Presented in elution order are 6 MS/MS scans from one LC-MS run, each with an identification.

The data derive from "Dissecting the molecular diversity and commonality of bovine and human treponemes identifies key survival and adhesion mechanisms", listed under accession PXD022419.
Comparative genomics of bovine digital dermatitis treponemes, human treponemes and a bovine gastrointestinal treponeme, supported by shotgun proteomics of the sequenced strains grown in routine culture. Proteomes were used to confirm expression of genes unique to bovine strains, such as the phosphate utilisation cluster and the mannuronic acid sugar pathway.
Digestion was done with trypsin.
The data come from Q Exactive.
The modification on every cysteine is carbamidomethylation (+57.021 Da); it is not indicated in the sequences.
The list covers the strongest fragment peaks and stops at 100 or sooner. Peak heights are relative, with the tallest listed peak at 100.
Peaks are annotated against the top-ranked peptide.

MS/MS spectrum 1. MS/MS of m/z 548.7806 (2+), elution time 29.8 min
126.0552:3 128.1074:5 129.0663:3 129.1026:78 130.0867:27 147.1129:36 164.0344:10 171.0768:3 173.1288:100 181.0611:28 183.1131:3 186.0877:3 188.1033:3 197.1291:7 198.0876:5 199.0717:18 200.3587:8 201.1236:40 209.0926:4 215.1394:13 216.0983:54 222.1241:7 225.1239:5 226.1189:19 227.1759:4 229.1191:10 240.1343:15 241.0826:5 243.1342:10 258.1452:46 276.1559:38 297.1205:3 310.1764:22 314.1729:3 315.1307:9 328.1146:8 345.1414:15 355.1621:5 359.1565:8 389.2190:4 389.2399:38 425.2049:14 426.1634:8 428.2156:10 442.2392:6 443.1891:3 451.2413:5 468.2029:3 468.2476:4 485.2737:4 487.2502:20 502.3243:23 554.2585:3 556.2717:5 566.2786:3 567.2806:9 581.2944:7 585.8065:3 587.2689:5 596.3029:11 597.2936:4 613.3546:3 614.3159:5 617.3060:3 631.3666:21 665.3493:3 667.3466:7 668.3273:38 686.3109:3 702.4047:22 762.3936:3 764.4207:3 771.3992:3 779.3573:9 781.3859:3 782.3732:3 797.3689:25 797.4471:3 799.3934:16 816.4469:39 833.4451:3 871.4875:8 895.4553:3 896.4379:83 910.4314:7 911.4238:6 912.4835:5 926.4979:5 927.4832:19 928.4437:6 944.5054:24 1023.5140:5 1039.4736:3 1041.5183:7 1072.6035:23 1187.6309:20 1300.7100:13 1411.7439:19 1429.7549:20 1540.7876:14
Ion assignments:
y1 +K 147.1129
y2 +Y 310.1764
y3 +D 425.2049
y5 +GV 581.2944
y6 +S 668.3273
y7 +E 797.3689
y8 +V 896.4379
b2 +TV 201.1236
y1-H2O 129.1026
y1-NH3 130.0867
y7-H2O 779.3573
b2-H2O 183.1131
a2 173.1288
internal SGVD 359.1565
Top hit: TVVESGVDYK - 0.99
Precursor error: +1.7 ppm
Further peaks fit a co-eluting peptide: SQELDKQNAEIIEK, charge 3, m/z 548.95; its peaks: b2 216.0983, y2 276.1559, b3 345.1414, y3 389.2399, y4 502.3243, y5 631.3666, y6 702.4047, y7 816.4469, y8 944.5054, y9 1072.6035, y10 1187.6309, y11 1300.7100, y12 1429.7549

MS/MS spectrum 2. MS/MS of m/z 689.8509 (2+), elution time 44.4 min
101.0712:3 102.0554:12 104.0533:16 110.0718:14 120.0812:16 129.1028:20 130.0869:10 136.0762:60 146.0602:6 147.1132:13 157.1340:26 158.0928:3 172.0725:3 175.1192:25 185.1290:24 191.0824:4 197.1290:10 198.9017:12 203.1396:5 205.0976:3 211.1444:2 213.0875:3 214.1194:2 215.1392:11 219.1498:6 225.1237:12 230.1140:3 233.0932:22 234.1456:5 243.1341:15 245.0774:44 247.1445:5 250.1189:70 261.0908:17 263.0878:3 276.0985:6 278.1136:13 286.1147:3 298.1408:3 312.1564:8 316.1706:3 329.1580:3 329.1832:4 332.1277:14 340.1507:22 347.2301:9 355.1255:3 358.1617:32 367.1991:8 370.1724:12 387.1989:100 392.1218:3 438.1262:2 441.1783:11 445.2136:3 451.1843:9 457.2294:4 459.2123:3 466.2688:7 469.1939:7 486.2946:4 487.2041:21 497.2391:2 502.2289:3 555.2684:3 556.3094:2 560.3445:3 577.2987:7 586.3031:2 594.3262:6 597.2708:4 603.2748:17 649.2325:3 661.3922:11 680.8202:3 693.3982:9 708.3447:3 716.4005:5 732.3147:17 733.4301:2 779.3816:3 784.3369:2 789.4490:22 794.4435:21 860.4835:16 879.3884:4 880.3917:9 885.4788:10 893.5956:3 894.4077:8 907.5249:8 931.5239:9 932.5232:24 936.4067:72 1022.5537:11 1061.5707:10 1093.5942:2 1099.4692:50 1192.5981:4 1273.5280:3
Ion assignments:
y1 +K 147.1132
y3 +GY 367.1991
y4 +V 466.2688
y5 +Q 594.3262
y6 +V 693.3982
y7 +T 794.4435
y8 +I 907.5249
y9 +D 1022.5537
y10 +A 1093.5942
b2 +GN 172.0725
b3 +N 286.1147
y1-H2O 129.1028
y1-NH3 130.0869
y5-NH3 577.2987
imm(Q) 101.0712
imm(Y) 136.0762
Top hit: GNNADITVQVGYK - 0.90
Precursor error: -1.2 ppm
Further peaks fit a co-eluting peptide: AIMEAAGATNVLSK, charge 2, m/z 688.37; its peaks: b2 185.1290, y2 234.1456, b3 316.1706, y3 347.2301, b4 445.2136, y5 560.3445, y6 661.3922, y8 789.4490, y9 860.4835, y10 931.5239

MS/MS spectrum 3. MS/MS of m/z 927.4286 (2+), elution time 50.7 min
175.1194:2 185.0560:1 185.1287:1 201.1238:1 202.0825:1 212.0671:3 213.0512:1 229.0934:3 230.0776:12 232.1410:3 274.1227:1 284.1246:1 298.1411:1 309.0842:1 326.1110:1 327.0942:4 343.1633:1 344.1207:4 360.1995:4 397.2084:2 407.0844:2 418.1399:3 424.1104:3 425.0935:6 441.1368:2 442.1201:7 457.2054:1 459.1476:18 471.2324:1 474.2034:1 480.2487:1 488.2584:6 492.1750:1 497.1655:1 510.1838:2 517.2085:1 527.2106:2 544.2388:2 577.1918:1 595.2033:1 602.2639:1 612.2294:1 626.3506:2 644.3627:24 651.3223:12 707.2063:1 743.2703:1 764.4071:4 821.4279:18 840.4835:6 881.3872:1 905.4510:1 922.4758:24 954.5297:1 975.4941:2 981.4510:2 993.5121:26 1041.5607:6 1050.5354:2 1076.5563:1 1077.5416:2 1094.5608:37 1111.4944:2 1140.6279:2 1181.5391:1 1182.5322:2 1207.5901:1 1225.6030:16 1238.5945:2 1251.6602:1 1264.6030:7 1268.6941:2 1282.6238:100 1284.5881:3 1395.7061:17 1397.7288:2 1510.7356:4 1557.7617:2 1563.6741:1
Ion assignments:
y1 +R 175.1194
y2 +G 232.1410
y3 +Q 360.1995
y4 +Q 488.2584
y5 +Y 651.3223
y6 +L 764.4071
y7 +G 821.4279
y8 +T 922.4758
y9 +A 993.5121
y10 +T 1094.5608
y11 +M 1225.6030
y12 +G 1282.6238
y13 +I 1395.7061
y14 +D 1510.7356
b2 +DN 230.0776
b3 +N 344.1207
b4 +D 459.1476
y4-NH3 471.2324
y8-NH3 905.4510
y9-H2O 975.4941
y10-H2O 1076.5563
y10-NH3 1077.5416
y11-H2O 1207.5901
y12-H2O 1264.6030
b2-H2O 212.0671
b2-NH3 213.0512
b3-H2O 326.1110
b3-NH3 327.0942
b4-H2O 441.1368
b4-NH3 442.1201
b6-NH3 612.2294
b7-NH3 743.2703
a2 202.0825
internal NN 229.0934
internal NDI 343.1633
internal NNDI 457.2054
Top hit: DNNDIGMTATGLYQQGR - 0.99
Precursor error: +2.8 ppm
Further peaks fit a co-eluting peptide: IAICEQVSNPVPGELTK, charge 2, m/z 927.99; its peaks: b2 185.1287, y6 644.3627, y8 840.4835, y9 954.5297, y10 1041.5607, y11 1140.6279, y12 1268.6941, y13 1397.7288, y14 1557.7617

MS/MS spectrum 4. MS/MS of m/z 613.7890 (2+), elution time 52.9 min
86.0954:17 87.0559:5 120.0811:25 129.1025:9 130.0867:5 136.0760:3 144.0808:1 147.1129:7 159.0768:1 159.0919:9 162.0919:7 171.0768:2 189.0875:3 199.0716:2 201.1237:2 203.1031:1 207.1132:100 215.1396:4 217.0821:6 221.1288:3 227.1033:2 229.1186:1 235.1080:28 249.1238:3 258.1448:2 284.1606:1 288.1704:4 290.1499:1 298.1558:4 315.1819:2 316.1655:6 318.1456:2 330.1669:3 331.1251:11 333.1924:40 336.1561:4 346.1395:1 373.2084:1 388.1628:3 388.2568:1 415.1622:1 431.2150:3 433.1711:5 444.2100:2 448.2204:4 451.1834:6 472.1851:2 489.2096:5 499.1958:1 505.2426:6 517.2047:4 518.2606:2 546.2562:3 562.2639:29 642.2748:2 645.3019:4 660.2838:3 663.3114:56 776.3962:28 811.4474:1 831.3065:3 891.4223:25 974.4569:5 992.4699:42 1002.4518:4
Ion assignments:
y1 +K 147.1129
y2 +W 333.1924
y3 +D 448.2204
y4 +G 505.2426
y5 +G 562.2639
y6 +T 663.3114
y7 +I 776.3962
y8 +D 891.4223
y9 +T 992.4699
b2 +SF 235.1080
b3 +T 336.1561
b4 +D 451.1834
y1-H2O 129.1025
y1-NH3 130.0867
y2-H2O 315.1819
y2-NH3 316.1655
y6-H2O 645.3019
y9-H2O 974.4569
b3-H2O 318.1456
b4-H2O 433.1711
b5-H2O 546.2562
a2 207.1132
internal TG 159.0768
internal TD-CO 189.0875
internal TD-H2O 199.0716
internal DI-CO 201.1237
internal IT 215.1396
internal TD 217.0821
internal FT-CO 221.1288
internal DI 229.1186
internal FT 249.1238
internal TDI 330.1669
internal TGGD 331.1251
internal TDIT 431.2150
imm(L/I) 86.0954
imm(F) 120.0811
imm(W) 159.0919
Top hit: SFTDITGGDWK - 0.99
Precursor error: +1.6 ppm

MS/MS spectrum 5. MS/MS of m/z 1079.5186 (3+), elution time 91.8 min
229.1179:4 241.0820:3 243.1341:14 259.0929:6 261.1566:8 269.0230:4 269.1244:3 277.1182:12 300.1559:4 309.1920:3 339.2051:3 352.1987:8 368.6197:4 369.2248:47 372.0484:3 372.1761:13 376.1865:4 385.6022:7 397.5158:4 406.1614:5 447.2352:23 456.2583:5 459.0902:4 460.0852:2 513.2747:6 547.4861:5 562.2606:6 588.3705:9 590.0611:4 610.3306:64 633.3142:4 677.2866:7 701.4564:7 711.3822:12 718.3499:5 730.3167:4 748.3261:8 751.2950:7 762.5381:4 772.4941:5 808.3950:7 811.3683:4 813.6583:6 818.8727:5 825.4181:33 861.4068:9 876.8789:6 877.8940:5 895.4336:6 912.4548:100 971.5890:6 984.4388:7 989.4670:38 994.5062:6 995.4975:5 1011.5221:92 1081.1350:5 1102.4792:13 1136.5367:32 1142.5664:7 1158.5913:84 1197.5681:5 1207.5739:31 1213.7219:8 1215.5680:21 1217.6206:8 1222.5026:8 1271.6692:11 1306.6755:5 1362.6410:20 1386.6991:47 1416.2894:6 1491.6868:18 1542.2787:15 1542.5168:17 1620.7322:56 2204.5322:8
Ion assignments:
y3 +PPR 369.2248
y4 +S 456.2583
y5 +G 513.2747
y6 +P 610.3306
y7 +T 711.3822
y8 +N 825.4181
y9 +S 912.4548
y10 +V 1011.5221
y11 +F 1158.5913
y12 +L 1271.6692
y13 +D 1386.6991
b7 730.3167
b10 +KDE 1102.4792
b11 +L 1215.5680
b12 +F 1362.6410
b13 +E 1491.6868
b14 +E 1620.7322
y3-NH3 352.1987
y8-NH3 808.3950
y9-NH3 895.4336
y10-NH3 994.5062
b11-H2O 1197.5681
internal DL 229.1179
internal EE-H2O 241.0820
internal LE 243.1341
internal EE 259.0929
internal FE 277.1182
internal GLE 300.1559
internal DLF 376.1865
internal FEE 406.1614
Top hit: VGLESEDKDELFEEMVDLFVSNTPGSPPR - 0.99
Precursor error: +3.4 ppm

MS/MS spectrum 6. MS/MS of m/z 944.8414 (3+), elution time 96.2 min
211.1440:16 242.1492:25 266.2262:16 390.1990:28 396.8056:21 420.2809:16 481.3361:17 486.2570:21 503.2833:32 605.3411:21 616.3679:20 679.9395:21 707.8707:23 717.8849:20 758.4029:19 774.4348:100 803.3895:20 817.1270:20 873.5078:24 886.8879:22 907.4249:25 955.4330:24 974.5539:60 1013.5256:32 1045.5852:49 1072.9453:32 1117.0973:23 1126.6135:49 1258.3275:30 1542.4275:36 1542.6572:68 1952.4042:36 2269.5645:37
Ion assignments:
y3 +NEK 390.1990
y4 +L 503.2833
y5 +L 616.3679
y7 +SA 774.4348
y8 +V 873.5078
y9 +T 974.5539
y10 +A 1045.5852
b8 803.3895
b10 +PL 1013.5256
b11 +L 1126.6135
y4-NH3 486.2570
y14-NH3(2+) 707.8707
internal PL 211.1440
internal LQ 242.1492
Top hit: KDGSSLQSPLLQFADSLATVSALLNEK - 0.90
Precursor error: +3.8 ppm